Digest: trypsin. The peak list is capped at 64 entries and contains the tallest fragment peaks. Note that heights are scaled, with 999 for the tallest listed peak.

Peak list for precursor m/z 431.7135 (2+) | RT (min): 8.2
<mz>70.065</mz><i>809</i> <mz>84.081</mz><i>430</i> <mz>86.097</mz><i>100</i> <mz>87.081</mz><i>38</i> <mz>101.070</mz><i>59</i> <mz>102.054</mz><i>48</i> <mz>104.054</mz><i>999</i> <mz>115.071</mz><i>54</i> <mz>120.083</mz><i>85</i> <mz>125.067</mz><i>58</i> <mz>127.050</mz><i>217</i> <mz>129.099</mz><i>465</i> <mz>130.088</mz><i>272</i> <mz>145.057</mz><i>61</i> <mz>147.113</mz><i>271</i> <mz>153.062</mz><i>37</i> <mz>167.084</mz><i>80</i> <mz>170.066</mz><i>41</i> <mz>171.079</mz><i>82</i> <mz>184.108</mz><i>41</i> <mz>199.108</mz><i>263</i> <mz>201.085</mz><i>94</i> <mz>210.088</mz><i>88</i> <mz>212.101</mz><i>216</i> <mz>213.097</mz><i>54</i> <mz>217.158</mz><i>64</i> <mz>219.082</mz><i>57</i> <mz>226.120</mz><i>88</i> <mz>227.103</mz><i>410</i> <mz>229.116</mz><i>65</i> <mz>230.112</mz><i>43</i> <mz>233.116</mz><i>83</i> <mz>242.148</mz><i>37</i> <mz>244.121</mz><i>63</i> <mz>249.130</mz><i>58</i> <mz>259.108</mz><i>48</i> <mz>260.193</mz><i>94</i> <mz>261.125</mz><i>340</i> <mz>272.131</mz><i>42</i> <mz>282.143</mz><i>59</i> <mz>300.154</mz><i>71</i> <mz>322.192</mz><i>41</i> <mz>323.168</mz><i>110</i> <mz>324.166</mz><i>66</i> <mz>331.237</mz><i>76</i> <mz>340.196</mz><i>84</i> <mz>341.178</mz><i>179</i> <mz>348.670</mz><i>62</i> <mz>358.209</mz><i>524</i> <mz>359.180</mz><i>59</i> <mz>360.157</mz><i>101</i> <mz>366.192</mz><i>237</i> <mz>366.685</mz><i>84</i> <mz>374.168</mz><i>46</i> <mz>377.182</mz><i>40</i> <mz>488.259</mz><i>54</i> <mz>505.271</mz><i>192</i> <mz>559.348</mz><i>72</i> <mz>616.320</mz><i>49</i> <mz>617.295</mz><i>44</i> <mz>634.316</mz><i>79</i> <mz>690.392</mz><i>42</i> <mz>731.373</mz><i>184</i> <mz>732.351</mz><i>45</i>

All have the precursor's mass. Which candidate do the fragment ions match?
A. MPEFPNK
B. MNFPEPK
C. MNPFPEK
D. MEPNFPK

The answer is A.

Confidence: 90%
Peak annotations:
| m/z | ion |
|---|---|
| 70.065 | immonium P |
| 84.081 | immonium K-NH3 |
| 102.054 | immonium E |
| 104.054 | immonium M |
| 120.083 | immonium F |
| 129.099 | y1-H2O |
| 130.088 | y1-NH3 |
| 147.113 | y1 |
| 184.108 | int(PN-CO) |
| 199.108 | int(PE-CO) |
| 212.101 | int(PN) |
| 227.103 | int(PE) |
| 340.196 | y3-H2O |
| 341.178 | y3-NH3 |
| 358.209 | y3 |
| 366.192 | y6++ |
| 374.168 | int(PEF) |
| 488.259 | y4-NH3 |
| 505.271 | y4 |
| 616.320 | y5-H2O |
| 617.295 | y5-NH3 |
| 634.316 | y5 |
| 731.373 | y6 |